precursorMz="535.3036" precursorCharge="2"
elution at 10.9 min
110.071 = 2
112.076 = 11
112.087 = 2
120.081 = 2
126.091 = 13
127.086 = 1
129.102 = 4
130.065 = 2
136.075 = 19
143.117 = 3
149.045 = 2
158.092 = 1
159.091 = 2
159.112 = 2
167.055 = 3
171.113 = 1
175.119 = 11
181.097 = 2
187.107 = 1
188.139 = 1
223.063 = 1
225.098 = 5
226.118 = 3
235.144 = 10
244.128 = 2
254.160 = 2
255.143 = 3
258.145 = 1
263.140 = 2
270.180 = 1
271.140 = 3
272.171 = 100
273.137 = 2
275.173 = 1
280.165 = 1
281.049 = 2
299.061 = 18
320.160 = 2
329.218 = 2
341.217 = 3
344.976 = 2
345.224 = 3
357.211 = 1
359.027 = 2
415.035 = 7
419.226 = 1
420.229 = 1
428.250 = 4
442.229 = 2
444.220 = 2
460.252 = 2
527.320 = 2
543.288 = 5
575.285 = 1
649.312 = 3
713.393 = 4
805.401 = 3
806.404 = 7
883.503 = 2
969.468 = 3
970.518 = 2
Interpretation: VSGLK(ac)VGDPR (prob. 99%)
Modifications: acetylation on K5 | Calculated mass: 1068.5928 Da | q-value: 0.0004 | Protein match: Aldehyde dehydrogenase (SCO3420, Q9X8J9) | Protein positions: 312-321 | Species: Streptomyces coelicolor | Residues whose order the peaks leave open: V1-S2, G7-D8
Marked peaks:
- immonium R-NH3, 112.09
- immonium K(ac)-NH3, 126.09
- immonium K(ac), 143.12
- y1-NH3, 158.09
- a2, 159.11
- int(GL), 171.11
- y1, 175.12
- b2, 187.11
- b3-H2O, 226.12
- b3, 244.13
- y2-H2O, 254.16
- y2-NH3, 255.14
- int(SGL), 258.15
- y5-H2O++, 263.14
- int(K(ac)V), 270.18
- y2, 272.17
- a4, 329.22
- int(GLK(ac)), 341.22
- b4, 357.21
- int(SGLK(ac)), 428.25
- int(K(ac)VGD), 442.23
- y4, 444.22
- b5, 527.32
- y5, 543.29
- y6, 713.39
- y8, 883.50

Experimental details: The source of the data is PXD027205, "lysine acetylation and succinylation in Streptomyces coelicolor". Organism of origin: Streptomyces coelicolor. Mycelium from TSB with 50 mM glucose was lysed in urea buffer with deacetylase inhibitors, TCA-precipitated and trypsin-digested. Acetyl- or succinyl-lysine peptides were enriched with antibody beads and run by nanoLC-MS/MS, data-dependent top 20, on a Q Exactive Orbitrap. Sample conditions: strain: M145; material: mycelium cells; medium: TSB with 50 mM glucose; time: log phase, 2 days. enzyme=trypsin. Recorded with HCD fragmentation (instrument: Q Exactive HF-X).